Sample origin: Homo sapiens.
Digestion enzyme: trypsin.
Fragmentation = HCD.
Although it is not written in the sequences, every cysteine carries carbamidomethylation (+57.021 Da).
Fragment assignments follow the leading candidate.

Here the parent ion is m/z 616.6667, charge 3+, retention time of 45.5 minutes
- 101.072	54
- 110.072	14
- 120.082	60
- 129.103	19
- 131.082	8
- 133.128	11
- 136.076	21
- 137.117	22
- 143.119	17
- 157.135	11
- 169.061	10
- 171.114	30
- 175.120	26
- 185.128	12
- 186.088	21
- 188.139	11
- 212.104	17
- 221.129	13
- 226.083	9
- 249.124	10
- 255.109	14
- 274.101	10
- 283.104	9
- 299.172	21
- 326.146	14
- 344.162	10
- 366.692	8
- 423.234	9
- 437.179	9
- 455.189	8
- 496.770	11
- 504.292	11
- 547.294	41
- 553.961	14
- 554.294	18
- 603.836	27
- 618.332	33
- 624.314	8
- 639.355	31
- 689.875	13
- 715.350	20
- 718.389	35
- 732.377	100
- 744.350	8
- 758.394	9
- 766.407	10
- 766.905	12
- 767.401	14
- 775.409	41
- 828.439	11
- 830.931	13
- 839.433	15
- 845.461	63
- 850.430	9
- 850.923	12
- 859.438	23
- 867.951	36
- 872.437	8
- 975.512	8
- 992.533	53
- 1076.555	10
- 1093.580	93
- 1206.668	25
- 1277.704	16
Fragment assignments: 175.120 y1, 504.292 y4, 618.332 y5, 732.377 y6, 366.692 y6^2, 845.461 y7, 423.234 y7^2, 992.533 y8, 496.770 y8^2, 1093.580 y9, 547.294 y9^2, 1206.668 y10, 603.836 y10^2, 1277.704 y11, 639.355 y11^2, 689.875 y12^2, 718.389 y13^2, 775.409 y14^2, 839.433 y15^2, 867.951 y16^2, 171.114 b2, 299.172 b3, 715.350 y6-NH3, 828.439 y7-NH3, 975.512 y8-NH3, 1076.555 y9-NH3, 766.407 y14-H2O^2, 830.931 y15-NH3^2, 859.438 y16-NH3^2, 624.314 b7-H2O, 143.119 a2, 157.135 internal AI-CO, 185.128 internal AI, 186.088 internal GQ, 221.129 internal TF-CO, 249.124 internal TF, 101.072 imm(Q), 120.082 imm(F), 766.905 y14-H2O^2 iso1, 767.401 y14-H2O^2 iso2
Sequence: LGQNGTAITFINNNSKR (0.99)
PTMs: none; Theoretical neutral mass: 1846.9650 Da; Backbone bonds with an ion: 14 of 16; Source protein: Probable ATP-dependent RNA helicase DDX59 (DDX59, Q5T1V6); Organism: Homo sapiens; Order not shown by the fragments: N14-K16